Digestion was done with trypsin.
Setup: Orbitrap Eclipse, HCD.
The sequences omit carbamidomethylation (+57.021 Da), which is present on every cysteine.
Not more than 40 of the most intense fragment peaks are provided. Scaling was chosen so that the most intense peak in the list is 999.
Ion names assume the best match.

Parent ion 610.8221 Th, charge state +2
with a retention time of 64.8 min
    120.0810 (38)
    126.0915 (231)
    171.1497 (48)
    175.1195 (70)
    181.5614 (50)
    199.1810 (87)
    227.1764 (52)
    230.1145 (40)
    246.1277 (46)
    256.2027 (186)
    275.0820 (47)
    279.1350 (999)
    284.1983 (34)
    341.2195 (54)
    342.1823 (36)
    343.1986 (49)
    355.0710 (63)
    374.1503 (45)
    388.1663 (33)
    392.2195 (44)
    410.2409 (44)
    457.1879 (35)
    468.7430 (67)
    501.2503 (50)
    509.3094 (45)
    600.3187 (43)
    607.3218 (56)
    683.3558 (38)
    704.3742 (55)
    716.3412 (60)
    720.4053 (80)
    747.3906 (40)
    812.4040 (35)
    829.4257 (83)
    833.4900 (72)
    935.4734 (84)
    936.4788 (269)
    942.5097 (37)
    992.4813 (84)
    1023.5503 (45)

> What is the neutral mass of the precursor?
1219.630 Da [(m/z − 1.00728) × 2].

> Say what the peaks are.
[(279.1350, "y2"), (392.2195, "y3"), (227.1764, "b2"), (341.2195, "b3"), (501.2503, "b4"), (600.3187, "b5"), (829.4257, "b7"), (942.5097, "b8"), (683.3558, "b6-18"), (812.4040, "b7-17"), (199.1810, "a2"), (230.1145, "internal TQ"), (275.0820, "internal NC"), (343.1986, "internal TQL"), (374.1503, "internal NCV"), (388.1663, "internal INC")]

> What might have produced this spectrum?
IINCVTQLPY
Confidence in the match: almost certain

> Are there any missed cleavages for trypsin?
Missed sites: 0.

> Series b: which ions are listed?
b2, b3, b4, b5, b7 and b8.